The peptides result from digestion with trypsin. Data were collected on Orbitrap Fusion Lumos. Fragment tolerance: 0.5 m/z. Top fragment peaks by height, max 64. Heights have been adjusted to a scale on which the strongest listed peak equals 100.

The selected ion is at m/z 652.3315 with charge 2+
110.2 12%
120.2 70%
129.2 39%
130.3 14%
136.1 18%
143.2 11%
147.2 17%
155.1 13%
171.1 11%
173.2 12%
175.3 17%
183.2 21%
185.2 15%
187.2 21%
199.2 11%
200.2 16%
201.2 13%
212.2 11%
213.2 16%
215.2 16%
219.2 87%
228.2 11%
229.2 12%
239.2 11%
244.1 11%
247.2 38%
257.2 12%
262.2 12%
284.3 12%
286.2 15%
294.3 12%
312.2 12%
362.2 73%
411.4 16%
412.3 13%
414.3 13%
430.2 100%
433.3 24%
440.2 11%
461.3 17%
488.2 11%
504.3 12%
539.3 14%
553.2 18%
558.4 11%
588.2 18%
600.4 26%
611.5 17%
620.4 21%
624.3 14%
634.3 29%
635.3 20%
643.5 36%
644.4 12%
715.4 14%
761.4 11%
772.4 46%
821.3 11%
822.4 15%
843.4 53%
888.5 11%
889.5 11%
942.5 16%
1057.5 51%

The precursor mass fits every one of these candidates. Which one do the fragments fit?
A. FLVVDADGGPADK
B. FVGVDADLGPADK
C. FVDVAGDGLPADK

C = FVDVAGDGLPADK.

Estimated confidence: 0.99
Assignments: 147.2 -> y1; 262.2 -> y2; 430.2 -> y4; 600.4 -> y6; 715.4 -> y7; 772.4 -> y8; 843.4 -> y9; 942.5 -> y10; 1057.5 -> y11; 247.2 -> b2; 362.2 -> b3; 461.3 -> b4; 761.4 -> b8; 129.2 -> y1-H2O; 244.1 -> y2-H2O; 229.2 -> b2-H2O; 219.2 -> a2; 433.3 -> a4; 504.3 -> a5; 643.5 -> prec-H2O(2+)